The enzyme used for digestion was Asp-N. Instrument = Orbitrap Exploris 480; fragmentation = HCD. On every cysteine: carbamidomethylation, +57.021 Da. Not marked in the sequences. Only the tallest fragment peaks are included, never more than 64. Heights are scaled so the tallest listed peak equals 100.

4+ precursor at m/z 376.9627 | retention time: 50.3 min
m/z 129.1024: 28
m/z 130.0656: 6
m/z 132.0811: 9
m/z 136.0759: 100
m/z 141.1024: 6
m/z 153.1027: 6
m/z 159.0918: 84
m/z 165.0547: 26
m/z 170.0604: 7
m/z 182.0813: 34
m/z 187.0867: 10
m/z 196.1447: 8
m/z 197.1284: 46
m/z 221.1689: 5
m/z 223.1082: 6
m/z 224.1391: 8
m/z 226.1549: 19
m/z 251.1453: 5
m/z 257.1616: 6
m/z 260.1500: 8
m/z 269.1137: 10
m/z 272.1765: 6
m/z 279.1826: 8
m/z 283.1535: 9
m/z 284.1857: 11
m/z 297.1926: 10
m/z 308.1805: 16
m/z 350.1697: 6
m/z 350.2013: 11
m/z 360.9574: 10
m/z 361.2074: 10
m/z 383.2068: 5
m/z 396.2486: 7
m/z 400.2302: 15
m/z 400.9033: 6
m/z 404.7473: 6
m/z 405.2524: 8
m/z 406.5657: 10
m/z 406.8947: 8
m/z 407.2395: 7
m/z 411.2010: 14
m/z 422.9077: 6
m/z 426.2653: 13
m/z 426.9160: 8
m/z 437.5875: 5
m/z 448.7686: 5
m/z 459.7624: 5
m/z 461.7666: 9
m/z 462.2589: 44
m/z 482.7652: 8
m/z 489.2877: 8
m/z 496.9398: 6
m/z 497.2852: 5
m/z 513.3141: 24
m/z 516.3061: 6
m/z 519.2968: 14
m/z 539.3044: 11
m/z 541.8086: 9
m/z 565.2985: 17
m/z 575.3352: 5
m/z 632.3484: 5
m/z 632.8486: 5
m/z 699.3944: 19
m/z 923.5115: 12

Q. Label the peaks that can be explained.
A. 182.0813 -> y1; 269.1137 -> y2; 565.2985 -> y5; 283.1535 -> y5²⁺; 482.7652 -> y8²⁺; 539.3044 -> y9²⁺; 632.3484 -> y10²⁺; 519.2968 -> b8²⁺; 224.1391 -> b2-H2O; 411.2010 -> b3-NH3; 404.7473 -> b6-NH3²⁺; 923.5115 -> b7-NH3; 461.7666 -> b7-H2O²⁺; 462.2589 -> b7-NH3²⁺; 400.2302 -> a3; 226.1549 -> int(PK); 297.1926 -> int(PKA); 497.2852 -> int(KRDP); 513.3141 -> int(LKRD); 136.0759 -> imm(Y); 159.0918 -> imm(W); 632.8486 -> y10²⁺ 13C

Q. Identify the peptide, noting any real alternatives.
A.
1. QLWLKRDPKASY (confidence 99%)